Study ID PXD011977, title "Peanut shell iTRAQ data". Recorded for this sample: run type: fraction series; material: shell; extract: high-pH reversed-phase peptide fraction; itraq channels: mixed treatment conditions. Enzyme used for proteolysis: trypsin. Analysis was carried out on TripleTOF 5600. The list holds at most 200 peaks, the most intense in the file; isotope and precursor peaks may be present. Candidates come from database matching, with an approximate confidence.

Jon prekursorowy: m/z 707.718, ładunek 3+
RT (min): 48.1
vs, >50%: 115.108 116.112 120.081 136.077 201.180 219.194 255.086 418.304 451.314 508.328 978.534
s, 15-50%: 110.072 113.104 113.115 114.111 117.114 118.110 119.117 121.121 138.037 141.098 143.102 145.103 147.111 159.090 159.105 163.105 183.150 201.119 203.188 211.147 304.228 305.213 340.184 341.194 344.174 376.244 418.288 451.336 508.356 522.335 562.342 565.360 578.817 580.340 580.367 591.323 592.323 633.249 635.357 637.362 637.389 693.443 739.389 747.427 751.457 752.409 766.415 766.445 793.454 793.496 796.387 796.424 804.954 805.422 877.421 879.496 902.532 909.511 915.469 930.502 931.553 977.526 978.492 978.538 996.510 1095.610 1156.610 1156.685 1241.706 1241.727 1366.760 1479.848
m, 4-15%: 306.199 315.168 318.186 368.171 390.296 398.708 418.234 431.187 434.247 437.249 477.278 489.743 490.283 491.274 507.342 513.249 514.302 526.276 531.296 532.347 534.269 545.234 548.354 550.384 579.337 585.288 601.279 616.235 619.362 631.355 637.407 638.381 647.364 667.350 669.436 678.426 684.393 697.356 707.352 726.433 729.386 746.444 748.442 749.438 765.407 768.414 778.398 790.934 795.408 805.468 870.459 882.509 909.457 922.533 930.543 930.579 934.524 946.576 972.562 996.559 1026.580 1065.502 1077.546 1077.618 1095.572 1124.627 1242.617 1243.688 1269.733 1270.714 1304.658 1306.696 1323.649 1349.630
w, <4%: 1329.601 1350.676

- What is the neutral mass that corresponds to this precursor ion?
  With 1.00728 as the proton mass, (m/z − 1.00728) × 3 = 2120.132 Da.

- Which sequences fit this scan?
  [iTRAQ8plex]-ATDFGLSVFIEEGK[iTRAQ8plex], 0.98

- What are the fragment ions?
  113.104 tag reporter; 113.115 tag reporter; 114.111 tag reporter; 115.108 tag reporter; 116.112 tag reporter; 117.114 tag reporter; 118.110 tag reporter; 119.117 tag reporter; 121.121 tag reporter; 305.213 whole tag; 376.244 b1; 451.314 y1; 592.323 b3; 619.362 y3-H2O; 637.389 y3; 739.389 b4; 766.415 y4; 768.414 a5; 778.398 b5-H2O; 796.424 b5; 879.496 y5; 909.511 b6; 978.534 b7-H2O; 996.510 b7; 1026.580 y6; 1095.610 b8

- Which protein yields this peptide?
  non-specific serine/threonine protein kinase (Ahy_A04g021220, A0A445DJR0), residues 230 to 243.